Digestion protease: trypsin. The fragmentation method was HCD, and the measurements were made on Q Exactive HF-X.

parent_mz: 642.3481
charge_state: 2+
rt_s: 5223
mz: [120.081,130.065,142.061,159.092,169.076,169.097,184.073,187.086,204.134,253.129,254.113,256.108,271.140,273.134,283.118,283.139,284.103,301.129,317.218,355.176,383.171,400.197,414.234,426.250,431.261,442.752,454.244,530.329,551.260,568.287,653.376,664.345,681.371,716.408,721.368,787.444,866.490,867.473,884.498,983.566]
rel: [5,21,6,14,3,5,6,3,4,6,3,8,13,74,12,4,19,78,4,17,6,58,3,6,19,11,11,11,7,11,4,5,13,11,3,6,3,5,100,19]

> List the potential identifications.
NWVPAWVNLGK
Probability: 99%
Could also be: n/a

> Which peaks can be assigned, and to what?
m/z 159.092: immonium W
m/z 169.097: internal PA
m/z 204.134: y2
m/z 273.134: a2
m/z 283.118: b2-H2O
m/z 284.103: b2-NH3
m/z 301.129: b2
m/z 317.218: y3
m/z 355.176: internal PAW
m/z 383.171: b3-NH3
m/z 400.197: b3
m/z 414.234: y4-NH3
m/z 431.261: y4
m/z 442.752: y8 2+
m/z 454.244: internal WVPA
m/z 530.329: y5
m/z 551.260: b5-NH3
m/z 568.287: b5
m/z 681.371: internal PAWVNL
m/z 716.408: y6
m/z 787.444: y7
m/z 867.473: y8-NH3
m/z 884.498: y8
m/z 983.566: y9

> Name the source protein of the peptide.
Gmc oxidoreductase (A0A0F7SVI0), residues 586 to 596.

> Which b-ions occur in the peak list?
b2, b3 and b5.

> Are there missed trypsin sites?
The peptide contains none.